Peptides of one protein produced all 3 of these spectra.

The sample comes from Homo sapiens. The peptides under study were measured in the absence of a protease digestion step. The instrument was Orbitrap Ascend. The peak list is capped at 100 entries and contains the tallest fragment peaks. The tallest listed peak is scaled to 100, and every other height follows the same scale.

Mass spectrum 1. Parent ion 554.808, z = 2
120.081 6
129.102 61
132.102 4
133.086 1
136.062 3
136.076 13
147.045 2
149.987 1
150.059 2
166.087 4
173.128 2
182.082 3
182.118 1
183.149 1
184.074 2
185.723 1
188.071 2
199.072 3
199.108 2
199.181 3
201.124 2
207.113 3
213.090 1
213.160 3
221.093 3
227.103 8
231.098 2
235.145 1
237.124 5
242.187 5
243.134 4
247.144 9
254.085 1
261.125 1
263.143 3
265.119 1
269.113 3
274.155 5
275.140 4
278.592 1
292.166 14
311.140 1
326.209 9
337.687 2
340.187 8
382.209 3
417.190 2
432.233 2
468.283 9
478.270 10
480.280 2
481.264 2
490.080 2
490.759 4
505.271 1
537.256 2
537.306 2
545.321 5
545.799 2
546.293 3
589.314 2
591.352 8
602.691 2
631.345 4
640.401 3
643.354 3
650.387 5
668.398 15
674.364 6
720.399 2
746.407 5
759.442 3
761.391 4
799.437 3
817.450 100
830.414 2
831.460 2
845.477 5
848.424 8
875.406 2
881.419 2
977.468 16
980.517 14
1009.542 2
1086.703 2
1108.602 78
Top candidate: KYPEIKSLM (prob. 0.99)
Fragment ions:
136.076	Y immonium
150.059	y1
263.143	y2
274.155	b2-H2O
275.140	b2-NH3
292.166	b2
340.187	int. PEI
468.283	int. PEIK
478.270	y4
480.280	b8²⁺
490.759	y8²⁺
545.799	precursor-H2O²⁺
546.293	precursor-NH3²⁺
591.352	y5
631.345	b5
668.398	int. PEIKSL
720.399	y6
759.442	b6
799.437	y7-H2O
817.450	y7
980.517	y8
1108.602	precursor

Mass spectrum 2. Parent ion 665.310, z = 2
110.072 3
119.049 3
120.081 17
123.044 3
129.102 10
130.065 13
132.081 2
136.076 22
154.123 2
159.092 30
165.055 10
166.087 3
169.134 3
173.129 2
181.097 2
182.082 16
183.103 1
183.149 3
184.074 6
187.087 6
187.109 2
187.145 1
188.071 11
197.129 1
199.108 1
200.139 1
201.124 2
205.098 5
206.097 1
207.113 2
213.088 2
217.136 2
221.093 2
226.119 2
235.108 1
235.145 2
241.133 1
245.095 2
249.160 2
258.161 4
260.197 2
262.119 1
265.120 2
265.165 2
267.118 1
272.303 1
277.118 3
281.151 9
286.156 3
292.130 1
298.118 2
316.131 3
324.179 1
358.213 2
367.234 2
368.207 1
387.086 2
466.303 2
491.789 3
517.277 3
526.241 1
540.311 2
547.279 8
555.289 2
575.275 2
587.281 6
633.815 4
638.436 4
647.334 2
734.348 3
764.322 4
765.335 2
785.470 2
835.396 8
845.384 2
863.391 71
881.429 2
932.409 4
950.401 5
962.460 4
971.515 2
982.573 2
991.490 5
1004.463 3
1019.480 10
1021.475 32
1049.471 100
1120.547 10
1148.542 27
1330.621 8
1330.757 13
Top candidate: VSREDFEWVY (prob. 0.99)
Fragment ions:
120.081	F immonium
136.076	Y immonium
159.092	W immonium
182.082	y1
187.109	b2
258.161	int. WV-CO
277.118	int. FE
281.151	y2
286.156	int. WV
298.118	int. EW-H2O
316.131	int. EW
587.281	b5
734.348	b6
835.396	a7
845.384	b7-H2O
863.391	b7
1021.475	a8
1049.471	b8
1120.547	a9
1148.542	b9

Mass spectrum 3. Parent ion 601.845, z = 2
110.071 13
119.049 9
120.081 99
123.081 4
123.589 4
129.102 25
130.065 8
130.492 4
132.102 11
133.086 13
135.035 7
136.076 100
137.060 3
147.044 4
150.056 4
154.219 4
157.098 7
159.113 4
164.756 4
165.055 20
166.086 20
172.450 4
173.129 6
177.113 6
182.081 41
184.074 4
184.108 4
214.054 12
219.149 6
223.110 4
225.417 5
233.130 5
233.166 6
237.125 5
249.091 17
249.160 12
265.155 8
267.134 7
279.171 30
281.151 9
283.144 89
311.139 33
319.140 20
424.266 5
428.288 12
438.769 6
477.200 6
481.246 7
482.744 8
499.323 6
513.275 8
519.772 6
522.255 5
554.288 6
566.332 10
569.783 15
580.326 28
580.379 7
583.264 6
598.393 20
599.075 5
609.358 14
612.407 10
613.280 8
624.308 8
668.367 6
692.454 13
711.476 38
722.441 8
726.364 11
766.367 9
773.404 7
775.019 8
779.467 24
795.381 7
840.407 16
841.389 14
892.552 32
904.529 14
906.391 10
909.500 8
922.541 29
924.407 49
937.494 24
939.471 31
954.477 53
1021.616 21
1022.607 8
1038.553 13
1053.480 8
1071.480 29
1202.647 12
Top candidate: YFLGIKSLVY (prob. 0.99)
Fragment ions:
120.081	F immonium
136.076	Y immonium
182.081	y1
281.151	y2
283.144	a2
311.139	b2
428.288	int. KSLV
481.246	b4
609.358	y5
722.441	y6
779.467	y7
892.552	y8
904.529	b8-H2O
922.541	b8
1021.616	b9
Probably co-isolated: TM[Oxidation]LDLFFHY/2 at m/z 601.78, with b2 249.091, y2 319.140, b4 477.200, y4 613.280, y5 726.364, y6 841.389, y7 954.477

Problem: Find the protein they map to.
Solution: Sphingolipid delta(4)-desaturase DES1 (DEGS1, O15121).

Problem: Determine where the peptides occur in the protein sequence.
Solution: VSREDFEWVY (5-14), KYPEIKSLM (29-37), YFLGIKSLVY (202-211).

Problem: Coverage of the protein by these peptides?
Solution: They account for 29 of the protein's 323 residues (9%).